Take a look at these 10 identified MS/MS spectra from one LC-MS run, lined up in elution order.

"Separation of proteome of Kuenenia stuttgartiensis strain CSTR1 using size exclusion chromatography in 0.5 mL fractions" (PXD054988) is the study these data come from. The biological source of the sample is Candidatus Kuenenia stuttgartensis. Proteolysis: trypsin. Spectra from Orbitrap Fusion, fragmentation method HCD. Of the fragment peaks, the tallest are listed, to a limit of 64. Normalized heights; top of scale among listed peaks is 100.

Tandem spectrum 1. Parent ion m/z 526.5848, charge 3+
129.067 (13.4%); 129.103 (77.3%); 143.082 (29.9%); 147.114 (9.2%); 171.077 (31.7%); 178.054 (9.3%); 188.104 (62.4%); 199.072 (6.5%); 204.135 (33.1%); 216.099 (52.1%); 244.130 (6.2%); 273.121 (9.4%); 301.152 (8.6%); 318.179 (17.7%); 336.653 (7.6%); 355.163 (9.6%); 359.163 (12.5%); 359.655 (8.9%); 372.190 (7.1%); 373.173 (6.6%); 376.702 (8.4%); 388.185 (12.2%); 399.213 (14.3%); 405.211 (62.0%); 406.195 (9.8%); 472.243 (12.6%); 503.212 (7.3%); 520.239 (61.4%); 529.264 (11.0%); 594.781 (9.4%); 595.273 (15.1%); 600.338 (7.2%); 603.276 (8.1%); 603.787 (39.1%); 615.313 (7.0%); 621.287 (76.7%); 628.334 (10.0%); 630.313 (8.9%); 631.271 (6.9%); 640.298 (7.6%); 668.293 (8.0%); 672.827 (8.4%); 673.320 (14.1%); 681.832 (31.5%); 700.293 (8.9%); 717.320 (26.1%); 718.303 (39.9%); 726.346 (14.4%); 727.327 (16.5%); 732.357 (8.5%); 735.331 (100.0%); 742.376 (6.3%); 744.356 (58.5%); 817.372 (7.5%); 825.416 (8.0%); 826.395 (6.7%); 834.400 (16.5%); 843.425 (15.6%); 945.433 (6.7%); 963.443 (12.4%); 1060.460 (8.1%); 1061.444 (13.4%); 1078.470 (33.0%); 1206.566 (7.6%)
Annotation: 147.114 = y1 +K, 204.135 = y2 +G, 318.179 = y3 +N, 405.211 = y4 +S, 520.239 = y5 +D, 621.287 = y6 +T, 735.331 = y7 +N, 834.400 = y8 +V, 963.443 = y9 +E, 1078.470 = y10 +D, 1206.566 = y11 +K, 603.787 = y11^2, 681.832 = y13^2 +GV, 732.357 = y14^2 +T, 216.099 = b2 +NT, 273.121 = b3 +G, 372.190 = b4 +V, 615.313 = b6 +KD, 744.356 = b7 +E, 843.425 = b8 +V, 129.103 = y1-18, 301.152 = y3-17, 388.185 = y4-17, 503.212 = y5-17, 603.276 = y6-18, 717.320 = y7-18, 718.303 = y7-17, 359.163 = y7-18^2, 359.655 = y7-17^2, 817.372 = y8-17, 945.433 = y9-18, 1060.460 = y10-18, 1061.444 = y10-17, 594.781 = y11-18^2, 595.273 = y11-17^2, 672.827 = y13-18^2, 673.320 = y13-17^2, 199.072 = b2-17, 355.163 = b4-17, 726.346 = b7-18, 727.327 = b7-17, 825.416 = b8-18, 826.395 = b8-17, 188.104 = a2, 244.130 = int. KD, 373.173 = int. KDE, 472.243 = int. VKDE
Proposed sequence: NTGVKDEVNTDSNGK
Estimated confidence: very high, 99%
Other candidates: nothing close
Elemental formula: C62H104N20O28
Precursor mass error: -0.2 ppm
From protein: Carboxypeptidase regulatory-like domain-containing protein (KsCSTR_27390, A0A6G7GRA5)
Observed mass: 1576.733 Da

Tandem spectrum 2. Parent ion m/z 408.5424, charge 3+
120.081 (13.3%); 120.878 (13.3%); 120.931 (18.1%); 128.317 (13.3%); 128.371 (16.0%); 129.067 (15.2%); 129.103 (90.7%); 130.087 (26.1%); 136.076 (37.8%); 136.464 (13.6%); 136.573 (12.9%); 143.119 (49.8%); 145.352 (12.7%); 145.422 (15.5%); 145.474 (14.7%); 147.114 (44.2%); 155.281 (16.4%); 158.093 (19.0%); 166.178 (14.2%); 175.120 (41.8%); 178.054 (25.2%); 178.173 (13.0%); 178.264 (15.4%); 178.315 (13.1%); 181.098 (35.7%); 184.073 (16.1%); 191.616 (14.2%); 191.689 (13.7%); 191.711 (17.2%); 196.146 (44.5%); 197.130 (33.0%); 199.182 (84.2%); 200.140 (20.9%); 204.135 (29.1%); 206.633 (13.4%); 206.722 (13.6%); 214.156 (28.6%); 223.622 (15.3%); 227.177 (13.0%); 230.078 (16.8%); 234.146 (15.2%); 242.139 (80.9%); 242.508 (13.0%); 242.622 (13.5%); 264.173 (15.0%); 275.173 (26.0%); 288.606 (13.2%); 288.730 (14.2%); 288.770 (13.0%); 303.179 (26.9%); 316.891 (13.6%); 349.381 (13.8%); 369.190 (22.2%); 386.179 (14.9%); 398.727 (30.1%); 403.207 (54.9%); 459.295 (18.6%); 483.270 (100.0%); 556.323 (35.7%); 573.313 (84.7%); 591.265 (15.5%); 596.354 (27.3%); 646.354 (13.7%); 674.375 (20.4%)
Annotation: 147.114 = y1 +K, 204.135 = y2 +G, 275.173 = y3 +A, 459.295 = y5 +AI, 596.354 = y6 +H, 230.078 = b2 +ND, 129.103 = y1-18, 130.087 = y1-17
Proposed sequence: NDAGGNVHAIAGK
Estimated confidence: high, 90%
Other candidates: nothing close
Elemental formula: C50H82N18O18
Precursor mass error: -0.1 ppm
From protein: Large ribosomal subunit protein uL1 (rplA, Q1Q131)
Observed mass: 1222.605 Da

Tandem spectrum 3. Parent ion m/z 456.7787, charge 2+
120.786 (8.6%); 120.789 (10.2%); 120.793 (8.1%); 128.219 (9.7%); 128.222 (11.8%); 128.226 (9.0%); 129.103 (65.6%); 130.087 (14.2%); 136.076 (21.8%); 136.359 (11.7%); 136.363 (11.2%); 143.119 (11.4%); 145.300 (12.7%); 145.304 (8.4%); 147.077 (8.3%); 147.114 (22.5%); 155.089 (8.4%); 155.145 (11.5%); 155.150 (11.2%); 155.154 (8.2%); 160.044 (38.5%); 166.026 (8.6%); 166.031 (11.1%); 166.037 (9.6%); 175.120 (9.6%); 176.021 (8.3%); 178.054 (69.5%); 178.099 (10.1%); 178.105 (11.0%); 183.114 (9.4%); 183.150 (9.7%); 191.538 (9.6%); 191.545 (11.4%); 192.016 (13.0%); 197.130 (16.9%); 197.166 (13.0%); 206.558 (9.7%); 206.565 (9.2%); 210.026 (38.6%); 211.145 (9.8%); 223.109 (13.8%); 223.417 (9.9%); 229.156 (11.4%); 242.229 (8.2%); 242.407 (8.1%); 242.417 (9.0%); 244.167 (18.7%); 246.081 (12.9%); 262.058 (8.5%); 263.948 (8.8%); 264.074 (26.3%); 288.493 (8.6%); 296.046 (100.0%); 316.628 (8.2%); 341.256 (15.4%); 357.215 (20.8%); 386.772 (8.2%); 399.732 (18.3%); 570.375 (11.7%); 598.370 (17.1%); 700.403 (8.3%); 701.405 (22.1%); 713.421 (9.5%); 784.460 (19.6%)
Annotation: 147.114 = y1 +K, 244.167 = y2 +P, 713.421 = y6, 357.215 = y6^2, 784.460 = y7 +A, 129.103 = y1-18, 130.087 = y1-17, 183.114 = b2-17
Proposed sequence: KALEINPK
Estimated confidence: high, 90%
Other candidates: nothing close
Elemental formula: C41H73N11O12
Precursor mass error: -1.3 ppm
From protein: Uncharacterized protein (KsCSTR_19790, Q1Q2M4)
Observed mass: 911.543 Da

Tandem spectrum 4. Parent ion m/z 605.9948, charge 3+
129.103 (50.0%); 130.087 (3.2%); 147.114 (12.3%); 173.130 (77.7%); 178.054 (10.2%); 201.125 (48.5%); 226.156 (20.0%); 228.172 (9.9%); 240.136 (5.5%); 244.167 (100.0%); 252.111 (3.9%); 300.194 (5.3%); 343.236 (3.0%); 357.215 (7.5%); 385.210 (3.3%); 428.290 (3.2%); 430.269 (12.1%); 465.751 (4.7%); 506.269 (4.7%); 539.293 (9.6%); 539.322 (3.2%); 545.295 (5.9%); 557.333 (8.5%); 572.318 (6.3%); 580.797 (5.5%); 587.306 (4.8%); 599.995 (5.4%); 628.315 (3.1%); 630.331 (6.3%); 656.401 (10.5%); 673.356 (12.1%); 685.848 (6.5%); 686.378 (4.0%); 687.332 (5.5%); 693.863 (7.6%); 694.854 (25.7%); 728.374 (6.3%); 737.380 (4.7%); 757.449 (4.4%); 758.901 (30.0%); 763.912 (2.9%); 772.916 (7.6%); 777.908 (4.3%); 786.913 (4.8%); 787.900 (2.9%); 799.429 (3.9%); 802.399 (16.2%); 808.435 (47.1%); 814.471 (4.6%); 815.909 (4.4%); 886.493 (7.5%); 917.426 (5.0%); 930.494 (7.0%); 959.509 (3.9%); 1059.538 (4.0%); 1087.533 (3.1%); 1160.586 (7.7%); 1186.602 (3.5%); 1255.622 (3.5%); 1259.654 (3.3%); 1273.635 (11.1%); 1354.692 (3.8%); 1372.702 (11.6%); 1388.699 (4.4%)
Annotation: 147.114 = y1 +K, 244.167 = y2 +P, 343.236 = y3 +V, 430.269 = y4 +S, 545.295 = y5 +D, 673.356 = y6 +Q, 802.399 = y7 +E, 930.494 = y8 +K, 465.751 = y8^2, 1059.538 = y9 +E, 1160.586 = y10 +T, 580.797 = y10^2, 1259.654 = y11 +V, 630.331 = y11^2, 1388.699 = y12 +E, 694.854 = y12^2, 758.901 = y13^2 +K, 506.269 = y13^3, 808.435 = y14^2 +V, 539.293 = y14^3, 201.125 = b2 +TV, 300.194 = b3 +V, 428.290 = b4 +K, 557.333 = b5 +E, 656.401 = b6 +V, 757.449 = b7 +T, 886.493 = b8 +E, 572.318 = b10^2 +KE, 693.863 = b12^2 +QD, 737.380 = b13^2 +S, 786.913 = b14^2 +V, 129.103 = y1-18, 130.087 = y1-17, 226.156 = y2-18, 685.848 = y12-18^2, 799.429 = y14-18^2, 539.322 = b5-18, 728.374 = b13-18^2, 777.908 = b14-18^2, 173.130 = a2, 599.995 = prec-18^3, 228.172 = int. VK, 357.215 = int. VKE
Proposed sequence: TVVKEVTEKEQDSVPK
Estimated confidence: very high, 99%
Other candidates: nothing close
Elemental formula: C78H134N20O29
Precursor mass error: +0.0 ppm
Observed mass: 1814.963 Da

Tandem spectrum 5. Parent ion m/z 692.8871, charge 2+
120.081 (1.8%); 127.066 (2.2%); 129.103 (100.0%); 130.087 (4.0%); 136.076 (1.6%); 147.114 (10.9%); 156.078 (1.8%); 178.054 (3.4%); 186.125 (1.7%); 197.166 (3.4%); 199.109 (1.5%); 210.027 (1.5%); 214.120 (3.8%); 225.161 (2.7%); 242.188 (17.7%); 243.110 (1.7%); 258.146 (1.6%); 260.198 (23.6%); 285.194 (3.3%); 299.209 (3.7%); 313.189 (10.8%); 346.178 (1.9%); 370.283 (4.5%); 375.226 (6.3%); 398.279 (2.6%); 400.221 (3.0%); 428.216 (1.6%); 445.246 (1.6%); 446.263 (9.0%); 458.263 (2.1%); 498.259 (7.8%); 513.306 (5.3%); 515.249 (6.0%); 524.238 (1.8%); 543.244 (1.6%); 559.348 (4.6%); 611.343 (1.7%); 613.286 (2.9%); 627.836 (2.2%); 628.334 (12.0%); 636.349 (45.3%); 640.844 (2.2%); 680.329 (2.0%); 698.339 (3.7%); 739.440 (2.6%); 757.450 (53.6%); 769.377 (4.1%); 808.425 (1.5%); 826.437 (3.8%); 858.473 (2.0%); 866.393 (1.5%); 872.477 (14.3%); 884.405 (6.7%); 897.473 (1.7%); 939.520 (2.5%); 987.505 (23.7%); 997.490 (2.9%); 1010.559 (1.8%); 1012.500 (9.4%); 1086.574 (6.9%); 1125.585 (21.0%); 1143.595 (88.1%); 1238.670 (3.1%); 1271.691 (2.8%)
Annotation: 147.114 = y1 +K, 260.198 = y2 +L, 375.226 = y3 +D, 446.263 = y4 +A, 559.348 = y5 +L, 757.450 = y7 +PT, 872.477 = y8 +D, 987.505 = y9 +D, 1086.574 = y10 +V, 1143.595 = y11 +G, 1271.691 = y12 +K, 636.349 = y12^2, 242.188 = b2 +IK, 299.209 = b3 +G, 398.279 = b4 +V, 513.306 = b5 +D, 628.334 = b6 +D, 826.437 = b8 +PT, 939.520 = b9 +L, 1010.559 = b10 +A, 1125.585 = b11 +D, 1238.670 = b12 +L, 129.103 = y1-18, 130.087 = y1-17, 739.440 = y7-18, 627.836 = y12-17^2, 225.161 = b2-17, 808.425 = b8-18, 370.283 = a4, 186.125 = int. KG, 199.109 = int. PT, 285.194 = int. KGV, 400.221 = int. KGVD, 498.259 = int. PTLAD, 611.343 = int. PTLADL
Proposed sequence: IKGVDDPTLADLK
Estimated confidence: very high, 99%
Other candidates: nothing close
Elemental formula: C61H105N15O21
Precursor mass error: -0.9 ppm
Observed mass: 1383.760 Da

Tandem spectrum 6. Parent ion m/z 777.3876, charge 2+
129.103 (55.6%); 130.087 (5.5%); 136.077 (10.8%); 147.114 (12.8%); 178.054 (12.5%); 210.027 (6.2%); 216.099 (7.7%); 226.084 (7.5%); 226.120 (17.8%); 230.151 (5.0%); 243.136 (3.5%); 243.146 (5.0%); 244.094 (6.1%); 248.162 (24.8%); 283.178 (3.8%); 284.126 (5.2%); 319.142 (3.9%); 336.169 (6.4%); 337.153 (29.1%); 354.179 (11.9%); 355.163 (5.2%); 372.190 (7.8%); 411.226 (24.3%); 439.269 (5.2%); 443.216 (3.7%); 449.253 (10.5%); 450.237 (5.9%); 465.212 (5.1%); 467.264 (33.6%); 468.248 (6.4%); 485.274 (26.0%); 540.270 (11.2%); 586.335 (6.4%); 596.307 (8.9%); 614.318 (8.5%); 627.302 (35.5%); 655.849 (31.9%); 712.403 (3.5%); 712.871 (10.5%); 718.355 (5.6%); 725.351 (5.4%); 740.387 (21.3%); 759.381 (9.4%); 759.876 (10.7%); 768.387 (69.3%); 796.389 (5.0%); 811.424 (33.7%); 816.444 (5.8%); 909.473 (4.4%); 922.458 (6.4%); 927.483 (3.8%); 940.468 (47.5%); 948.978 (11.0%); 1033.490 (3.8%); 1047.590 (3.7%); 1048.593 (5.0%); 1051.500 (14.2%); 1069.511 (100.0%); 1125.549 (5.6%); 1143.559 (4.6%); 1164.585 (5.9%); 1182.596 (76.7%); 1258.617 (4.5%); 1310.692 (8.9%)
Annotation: 147.114 = y1 +K, 248.162 = y2 +T, 411.226 = y3 +Y, 540.270 = y4 +E, 627.302 = y5 +S, 740.387 = y6 +L, 811.424 = y7 +A, 940.468 = y8 +E, 1069.511 = y9 +E, 1182.596 = y10 +L, 1310.692 = y11 +K, 655.849 = y11^2, 712.871 = y12^2 +N, 244.094 = b2 +EN, 372.190 = b3 +K, 485.274 = b4 +L, 614.318 = b5 +E, 927.483 = b8 +EAL, 1143.559 = b10 +SE, 129.103 = y1-18, 130.087 = y1-17, 230.151 = y2-18, 922.458 = y8-18, 1051.500 = y9-18, 1164.585 = y10-18, 226.084 = b2-18, 354.179 = b3-18, 355.163 = b3-17, 467.264 = b4-18, 468.248 = b4-17, 596.307 = b5-18, 725.351 = b6-18, 796.389 = b7-18, 909.473 = b8-18, 1125.549 = b10-18, 216.099 = a2, 768.387 = prec-18^2, 243.136 = int. LE, 243.146 = int. NK, 443.216 = int. LEEA, 136.077 = imm. Y
Proposed sequence: ENKLEEALSEYTK
Estimated confidence: very high, 99%
Other candidates: nothing close
Elemental formula: C67H108N16O26
Precursor mass error: -0.9 ppm
Observed mass: 1552.761 Da

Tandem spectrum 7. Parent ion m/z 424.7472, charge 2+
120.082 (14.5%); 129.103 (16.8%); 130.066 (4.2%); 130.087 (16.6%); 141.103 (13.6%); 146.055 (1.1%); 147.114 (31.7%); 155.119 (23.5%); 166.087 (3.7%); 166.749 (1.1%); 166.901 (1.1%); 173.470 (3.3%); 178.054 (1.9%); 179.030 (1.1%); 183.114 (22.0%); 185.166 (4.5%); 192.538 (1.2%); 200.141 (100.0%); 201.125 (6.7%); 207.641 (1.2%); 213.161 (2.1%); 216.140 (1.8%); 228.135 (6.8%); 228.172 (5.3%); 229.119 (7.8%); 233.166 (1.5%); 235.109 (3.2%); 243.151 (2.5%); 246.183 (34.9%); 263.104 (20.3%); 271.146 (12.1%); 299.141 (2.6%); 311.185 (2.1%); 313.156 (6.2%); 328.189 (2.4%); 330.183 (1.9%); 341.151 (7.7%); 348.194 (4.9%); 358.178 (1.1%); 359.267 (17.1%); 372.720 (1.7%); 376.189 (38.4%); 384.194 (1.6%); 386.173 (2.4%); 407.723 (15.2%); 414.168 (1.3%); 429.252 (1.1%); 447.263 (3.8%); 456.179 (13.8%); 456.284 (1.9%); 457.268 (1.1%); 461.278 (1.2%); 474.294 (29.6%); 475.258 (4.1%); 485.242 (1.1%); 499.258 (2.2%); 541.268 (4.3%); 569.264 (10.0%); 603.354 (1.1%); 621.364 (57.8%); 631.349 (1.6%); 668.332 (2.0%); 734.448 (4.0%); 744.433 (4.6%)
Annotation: 147.114 = y1 +K, 246.183 = y2 +V, 359.267 = y3 +I, 474.294 = y4 +D, 621.364 = y5 +F, 311.185 = y5^2, 734.448 = y6 +I, 228.135 = b2 +NI, 129.103 = y1-18, 130.087 = y1-17, 228.172 = y2-18, 456.284 = y4-18, 457.268 = y4-17, 603.354 = y5-18, 358.178 = b3-17, 200.141 = a2, 185.166 = int. IV-28, 201.125 = int. DI-28, 213.161 = int. IV, 229.119 = int. DI, 235.109 = int. FD-28, 263.104 = int. FD, 328.189 = int. DIV, 376.189 = int. IFD, 475.258 = int. FDIV, 120.082 = imm. F
Proposed sequence: NIFDIVK
Estimated confidence: very high, 99%
Other candidates: nothing close
Elemental formula: C40H65N9O11
Precursor mass error: -0.6 ppm
From protein: Uncharacterized protein (KsCSTR_17910, Q1Q297)
Observed mass: 847.480 Da

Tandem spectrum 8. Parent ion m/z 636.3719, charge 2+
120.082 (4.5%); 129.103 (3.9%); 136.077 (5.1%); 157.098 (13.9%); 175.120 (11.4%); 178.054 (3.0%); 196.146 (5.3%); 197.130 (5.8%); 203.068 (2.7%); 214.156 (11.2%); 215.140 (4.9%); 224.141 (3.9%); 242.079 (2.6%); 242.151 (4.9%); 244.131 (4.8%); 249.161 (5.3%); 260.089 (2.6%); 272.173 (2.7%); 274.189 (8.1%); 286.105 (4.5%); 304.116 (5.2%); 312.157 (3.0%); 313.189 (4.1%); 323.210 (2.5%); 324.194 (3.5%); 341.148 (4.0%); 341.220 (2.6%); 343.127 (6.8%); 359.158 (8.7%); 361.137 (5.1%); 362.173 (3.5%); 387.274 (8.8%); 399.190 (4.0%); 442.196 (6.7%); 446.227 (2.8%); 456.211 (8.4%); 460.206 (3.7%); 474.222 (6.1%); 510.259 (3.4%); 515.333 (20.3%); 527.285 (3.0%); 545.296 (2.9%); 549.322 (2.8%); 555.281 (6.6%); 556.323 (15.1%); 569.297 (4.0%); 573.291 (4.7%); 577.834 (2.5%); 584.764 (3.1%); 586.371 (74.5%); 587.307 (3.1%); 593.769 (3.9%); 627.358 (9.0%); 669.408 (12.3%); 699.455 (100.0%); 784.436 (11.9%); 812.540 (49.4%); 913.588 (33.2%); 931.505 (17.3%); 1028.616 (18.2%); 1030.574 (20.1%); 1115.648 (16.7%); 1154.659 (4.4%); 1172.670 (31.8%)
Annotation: 175.120 = y1 +R, 274.189 = y2 +V, 387.274 = y3 +I, 515.333 = y4 +Q, 586.371 = y5 +A, 699.455 = y6 +L, 812.540 = y7 +L, 913.588 = y8 +T, 1028.616 = y9 +D, 1115.648 = y10 +S, 1172.670 = y11 +G, 157.098 = b2 +VG, 244.131 = b3 +S, 359.158 = b4 +D, 460.206 = b5 +T, 573.291 = b6 +L, 549.322 = y10-18^2, 1154.659 = y11-18, 577.834 = y11-18^2, 341.148 = b4-18, 442.196 = b5-18, 555.281 = b6-18, 129.103 = a2, 545.296 = a6, 197.130 = int. TL-18, 203.068 = int. SD, 214.156 = int. QI-28, 215.140 = int. TL, 242.079 = int. GSD-18, 242.151 = int. QI, 260.089 = int. GSD, 286.105 = int. SDT-18, 304.116 = int. SDT, 313.189 = int. LAQ, 341.220 = int. QIV, 361.137 = int. GSDT
Proposed sequence: VGSDTLLAQIVR
Estimated confidence: very high, 99%
Other candidates: nothing close
Elemental formula: C55H98N16O18
Precursor mass error: +3.7 ppm
Observed mass: 1270.729 Da

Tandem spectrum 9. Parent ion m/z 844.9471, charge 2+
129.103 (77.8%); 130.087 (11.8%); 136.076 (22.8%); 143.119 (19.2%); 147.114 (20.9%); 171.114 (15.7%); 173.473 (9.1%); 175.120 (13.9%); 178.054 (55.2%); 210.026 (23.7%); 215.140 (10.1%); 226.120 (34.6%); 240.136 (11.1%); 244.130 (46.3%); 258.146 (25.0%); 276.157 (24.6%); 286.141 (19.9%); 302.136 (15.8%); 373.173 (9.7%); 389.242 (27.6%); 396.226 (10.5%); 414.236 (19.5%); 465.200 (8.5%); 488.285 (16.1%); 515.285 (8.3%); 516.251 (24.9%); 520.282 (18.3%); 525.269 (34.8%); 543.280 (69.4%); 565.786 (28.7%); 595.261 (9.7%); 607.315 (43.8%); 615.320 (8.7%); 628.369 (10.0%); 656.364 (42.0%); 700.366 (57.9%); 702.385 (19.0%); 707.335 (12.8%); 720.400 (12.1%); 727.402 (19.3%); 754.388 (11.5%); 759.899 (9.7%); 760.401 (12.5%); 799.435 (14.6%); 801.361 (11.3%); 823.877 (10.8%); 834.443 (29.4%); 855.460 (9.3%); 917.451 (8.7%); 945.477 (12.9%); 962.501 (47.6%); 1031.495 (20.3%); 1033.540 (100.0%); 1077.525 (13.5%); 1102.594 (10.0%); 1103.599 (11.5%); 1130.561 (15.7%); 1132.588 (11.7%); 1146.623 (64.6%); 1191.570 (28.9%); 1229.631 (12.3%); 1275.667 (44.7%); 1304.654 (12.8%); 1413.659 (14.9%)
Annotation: 147.114 = y1 +K, 276.157 = y2 +E, 389.242 = y3 +L, 520.282 = y4 +M, 607.315 = y5 +S, 720.400 = y6 +L, 834.443 = y7 +N, 962.501 = y8 +Q, 1033.540 = y9 +A, 1146.623 = y10 +I, 1275.667 = y11 +E, 702.385 = y12^2 +K, 759.899 = y13^2 +D, 171.114 = b2 +GL, 286.141 = b3 +D, 414.236 = b4 +K, 543.280 = b5 +E, 656.364 = b6 +I, 727.402 = b7 +A, 855.460 = b8 +Q, 129.103 = y1-18, 130.087 = y1-17, 945.477 = y8-17, 396.226 = b4-18, 525.269 = b5-18, 143.119 = a2, 258.146 = a3, 515.285 = a5, 628.369 = a6, 244.130 = int. DK, 373.173 = int. DKE, 760.401 = y13^2 isotope
Proposed sequence: GLDKEIAQNLSMLEK
Estimated confidence: very high, 99%
Other candidates: nothing close
Elemental formula: C72H125N19O25S
Precursor mass error: -1.1 ppm
From protein: Pyruvate, phosphate dikinase (ppsA, Q1Q177)
Observed mass: 1687.880 Da

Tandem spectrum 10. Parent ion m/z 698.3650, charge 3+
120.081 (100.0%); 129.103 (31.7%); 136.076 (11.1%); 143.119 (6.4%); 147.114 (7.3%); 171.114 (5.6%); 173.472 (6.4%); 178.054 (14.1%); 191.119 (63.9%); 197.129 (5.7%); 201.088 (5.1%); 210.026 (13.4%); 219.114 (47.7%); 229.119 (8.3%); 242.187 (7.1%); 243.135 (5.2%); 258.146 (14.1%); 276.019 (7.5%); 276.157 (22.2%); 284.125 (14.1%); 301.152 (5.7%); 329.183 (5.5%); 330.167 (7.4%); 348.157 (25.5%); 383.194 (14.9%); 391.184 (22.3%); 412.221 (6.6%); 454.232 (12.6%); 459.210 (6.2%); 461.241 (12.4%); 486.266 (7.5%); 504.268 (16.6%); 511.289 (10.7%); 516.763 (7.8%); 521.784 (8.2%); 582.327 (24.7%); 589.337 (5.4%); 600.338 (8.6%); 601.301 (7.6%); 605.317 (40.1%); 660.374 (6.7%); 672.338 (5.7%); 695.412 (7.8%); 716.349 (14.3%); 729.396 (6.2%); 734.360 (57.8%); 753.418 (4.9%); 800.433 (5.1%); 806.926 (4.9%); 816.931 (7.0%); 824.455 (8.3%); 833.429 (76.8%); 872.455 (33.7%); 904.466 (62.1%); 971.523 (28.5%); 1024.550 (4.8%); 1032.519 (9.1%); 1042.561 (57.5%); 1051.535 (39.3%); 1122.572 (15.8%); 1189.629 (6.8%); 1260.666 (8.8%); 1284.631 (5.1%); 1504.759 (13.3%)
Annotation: 147.114 = y1 +K, 276.157 = y2 +E, 391.184 = y3 +D, 504.268 = y4 +L, 605.317 = y5 +T, 734.360 = y6 +E, 833.429 = y7 +V, 904.466 = y8 +A, 1051.535 = y9 +F, 1122.572 = y10 +A, 1504.759 = y14, 816.931 = y15^2 +K, 219.114 = b2 +AF, 348.157 = b3 +E, 461.241 = b4 +L, 589.337 = b5 +K, 872.455 = b8 +PGE, 971.523 = b9 +V, 486.266 = b9^2, 1042.561 = b10 +A, 521.784 = b10^2, 1189.629 = b11 +F, 1260.666 = b12 +A, 129.103 = y1-18, 258.146 = y2-18, 716.349 = y6-18, 1024.550 = b10-18, 191.119 = a2, 143.119 = int. VA-28, 171.114 = int. VA, 229.119 = int. EV, 242.187 = int. LK, 243.135 = int. EL, 284.125 = int. PGE, 330.167 = int. VET, 383.194 = int. PGEV, 412.221 = int. KPGE, 454.232 = int. PGEVA, 459.210 = int. ETLD, 601.301 = int. PGEVAF, 120.081 = imm. F
Proposed sequence: AFELKPGEVAFAVETLDEK
Estimated confidence: very high, 99%
Other candidates: nothing close
Elemental formula: C96H149N21O31
Precursor mass error: +0.2 ppm
From protein: Peptidyl-prolyl cis-trans isomerase ppiD (ppiD, Q1Q206)
Observed mass: 2092.073 Da